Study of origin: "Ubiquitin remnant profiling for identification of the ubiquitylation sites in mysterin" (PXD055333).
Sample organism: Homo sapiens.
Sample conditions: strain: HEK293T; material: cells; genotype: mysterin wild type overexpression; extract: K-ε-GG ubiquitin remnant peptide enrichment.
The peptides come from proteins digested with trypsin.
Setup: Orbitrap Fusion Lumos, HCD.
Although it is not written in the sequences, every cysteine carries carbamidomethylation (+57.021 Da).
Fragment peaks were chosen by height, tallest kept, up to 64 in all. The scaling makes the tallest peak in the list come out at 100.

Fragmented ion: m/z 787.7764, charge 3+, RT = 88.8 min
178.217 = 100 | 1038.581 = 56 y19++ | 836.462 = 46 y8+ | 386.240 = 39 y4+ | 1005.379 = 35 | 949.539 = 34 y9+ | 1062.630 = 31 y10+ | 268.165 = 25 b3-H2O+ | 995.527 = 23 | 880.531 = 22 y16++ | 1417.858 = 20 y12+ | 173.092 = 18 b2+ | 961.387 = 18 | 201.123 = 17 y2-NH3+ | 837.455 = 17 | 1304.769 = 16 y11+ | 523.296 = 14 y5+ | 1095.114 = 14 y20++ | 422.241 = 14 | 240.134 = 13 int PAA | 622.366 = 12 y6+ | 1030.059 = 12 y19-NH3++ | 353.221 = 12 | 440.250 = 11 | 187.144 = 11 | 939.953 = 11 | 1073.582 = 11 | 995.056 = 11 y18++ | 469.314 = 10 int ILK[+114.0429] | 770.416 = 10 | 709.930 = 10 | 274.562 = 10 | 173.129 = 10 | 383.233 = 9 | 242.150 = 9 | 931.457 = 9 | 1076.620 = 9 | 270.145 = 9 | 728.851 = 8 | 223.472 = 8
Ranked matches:
1. ATISNDGATILK[+114.0429]LLDVVHPAAK, probability 0.99
Formula: C104H177N29O33
Calculated mass: 2360.3064 Da
Explained intensity: 53%
Backbone bonds with an ion: 12 of 21
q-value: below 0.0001
Residues the ladder does not order: A1-T2, N5-D6, G7-I10, D15-V16, P19-K22